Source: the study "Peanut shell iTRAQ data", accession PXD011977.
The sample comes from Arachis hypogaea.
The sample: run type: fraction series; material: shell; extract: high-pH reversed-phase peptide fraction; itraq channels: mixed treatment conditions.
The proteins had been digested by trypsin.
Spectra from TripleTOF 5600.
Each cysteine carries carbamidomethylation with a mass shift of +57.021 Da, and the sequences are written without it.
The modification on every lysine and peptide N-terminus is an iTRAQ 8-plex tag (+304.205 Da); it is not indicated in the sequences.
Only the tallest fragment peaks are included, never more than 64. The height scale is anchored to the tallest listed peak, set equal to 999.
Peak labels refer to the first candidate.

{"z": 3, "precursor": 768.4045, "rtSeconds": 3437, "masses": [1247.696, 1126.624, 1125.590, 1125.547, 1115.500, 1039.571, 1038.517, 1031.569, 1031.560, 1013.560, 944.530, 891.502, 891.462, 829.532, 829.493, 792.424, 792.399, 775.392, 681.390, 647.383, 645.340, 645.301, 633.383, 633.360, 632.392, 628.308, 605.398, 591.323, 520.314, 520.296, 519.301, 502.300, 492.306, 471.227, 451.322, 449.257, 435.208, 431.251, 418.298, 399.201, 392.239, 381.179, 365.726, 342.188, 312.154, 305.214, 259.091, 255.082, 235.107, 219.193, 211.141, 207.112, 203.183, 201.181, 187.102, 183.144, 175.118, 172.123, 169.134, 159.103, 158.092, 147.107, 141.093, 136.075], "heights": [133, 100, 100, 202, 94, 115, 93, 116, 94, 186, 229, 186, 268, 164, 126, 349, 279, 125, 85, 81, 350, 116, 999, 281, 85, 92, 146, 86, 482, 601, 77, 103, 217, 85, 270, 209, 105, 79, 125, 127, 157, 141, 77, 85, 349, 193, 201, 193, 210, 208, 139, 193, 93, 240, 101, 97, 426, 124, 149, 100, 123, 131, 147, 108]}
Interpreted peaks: 175.118 (y1); 435.208 (y3); 645.340 (y5); 792.399 (y6); 891.462 (y7); 1038.517 (y8); 1125.590 (y9); 392.239 (b1); 449.257 (b2); 520.296 (b3); 633.383 (b4); 829.493 (b6); 944.530 (b7); 1031.569 (b8); 158.092 (y1-17); 628.308 (y5-17); 775.392 (y6-17); 431.251 (b2-18); 502.300 (b3-18); 1013.560 (b8-18); 492.306 (a3); 312.154 (int(PVD)); 471.227 (int(PIME))
Call: SGALPVDSFSFVFPIMER
Certainty: 0.99
PTMs: only the fixed ones
Chemical formula: C100[13C]7H163N24[15N]O29S
Monoisotopic mass: 2302.1974 Da
Precursor error: -2.5 ppm
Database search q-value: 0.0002
Observed mass: 2302.192 Da
Order taken from the database: P5-V6, P14-I15, M16-E17